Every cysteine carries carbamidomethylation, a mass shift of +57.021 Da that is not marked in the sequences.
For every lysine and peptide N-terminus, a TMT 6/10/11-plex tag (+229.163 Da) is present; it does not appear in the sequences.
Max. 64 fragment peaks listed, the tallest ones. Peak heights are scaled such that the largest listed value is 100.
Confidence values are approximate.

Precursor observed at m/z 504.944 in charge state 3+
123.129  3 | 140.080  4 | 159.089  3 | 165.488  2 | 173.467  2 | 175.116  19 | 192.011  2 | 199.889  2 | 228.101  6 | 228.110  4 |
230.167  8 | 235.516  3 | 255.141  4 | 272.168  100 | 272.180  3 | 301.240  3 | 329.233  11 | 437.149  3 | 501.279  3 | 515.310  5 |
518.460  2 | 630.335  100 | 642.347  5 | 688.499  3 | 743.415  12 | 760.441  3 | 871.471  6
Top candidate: VWDLQAALDPR, near certain, 99%
Formula: C66[13C]4H110N17[15N]O19
Calculated mass: 1511.8299 Da
Cleavages seen: 7 of 10
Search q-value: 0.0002
Protein: F-box/WD repeat-containing protein 11 (Fbxw11, Q5SRY7)
Residues: 467-477
Taxon: Mus musculus
Observed mass: 1511.810 Da
Interpreted peaks: 175.116 (y1 +R), 272.168 (y2 +P), 642.347 (y6), 329.233 (b1 +V), 515.310 (b2 +W), 630.335 (b3 +D), 743.415 (b4 +L), 871.471 (b5 +Q), 255.141 (y2-NH3), 301.240 (a1), 159.089 (Imm-W), 230.167 (whole tag)

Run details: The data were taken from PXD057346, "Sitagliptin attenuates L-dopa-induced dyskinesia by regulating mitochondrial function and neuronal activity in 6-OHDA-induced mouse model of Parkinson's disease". The sample under study is from Mus musculus. Recorded for this sample: run type: fraction series; material: striatum; mixed conditions: vehicle + L-dopa and sitagliptin + L-dopa; fraction: fraction 09. The sample was digested using trypsin. Measured on Orbitrap Exploris 240 (HCD).